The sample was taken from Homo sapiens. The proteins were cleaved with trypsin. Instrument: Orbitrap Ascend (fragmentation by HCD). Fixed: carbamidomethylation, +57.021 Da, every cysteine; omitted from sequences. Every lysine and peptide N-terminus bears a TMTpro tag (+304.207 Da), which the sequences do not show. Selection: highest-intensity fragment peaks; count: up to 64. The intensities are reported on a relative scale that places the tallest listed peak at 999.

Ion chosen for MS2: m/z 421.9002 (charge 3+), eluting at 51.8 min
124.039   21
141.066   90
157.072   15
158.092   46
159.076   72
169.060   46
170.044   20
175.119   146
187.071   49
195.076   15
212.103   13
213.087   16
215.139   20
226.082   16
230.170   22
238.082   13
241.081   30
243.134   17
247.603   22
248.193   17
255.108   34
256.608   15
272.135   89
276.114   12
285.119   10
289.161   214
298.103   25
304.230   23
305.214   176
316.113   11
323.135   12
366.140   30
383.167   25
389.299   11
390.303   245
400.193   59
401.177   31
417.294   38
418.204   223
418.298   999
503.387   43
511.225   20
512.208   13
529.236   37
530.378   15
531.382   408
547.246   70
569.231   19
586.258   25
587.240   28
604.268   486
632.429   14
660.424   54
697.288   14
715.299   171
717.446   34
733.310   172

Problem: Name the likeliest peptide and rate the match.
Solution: LLEGEENR (very high, 99%)

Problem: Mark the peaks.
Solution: y1+ (175.119) | y2+ (289.161) | y3+ (418.204) | y4+ (547.246) | y5+ (604.268) | y6+ (733.310) | b1+ (418.298) | b2+ (531.382) | b3+ (660.424) | b4+ (717.446) | y1-NH3+ (158.092) | y2-NH3+ (272.135) | y3-H2O+ (400.193) | y3-NH3+ (401.177) | y4-H2O+ (529.236) | y5-H2O+ (586.258) | y5-NH3+ (587.240) | y6-H2O+ (715.299) | a1+ (390.303) | a2+ (503.387) | a3+ (632.429) | internal EG-CO (159.076) | internal EG-H2O (169.060) | internal EG (187.071) | internal LE-CO (215.139) | internal LE (243.134) | internal EGE-H2O (298.103) | internal EGE (316.113) | cleaved tag (305.214)

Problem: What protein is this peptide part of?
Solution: Glial fibrillary acidic protein (GFAP, P14136), residues 369 to 376.

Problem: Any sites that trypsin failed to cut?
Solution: None were missed.

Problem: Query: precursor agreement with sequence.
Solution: The error is -0.3 ppm relative to the theoretical m/z of 421.9003.

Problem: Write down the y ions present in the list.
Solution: y1, y2, y3, y4, y5 and y6.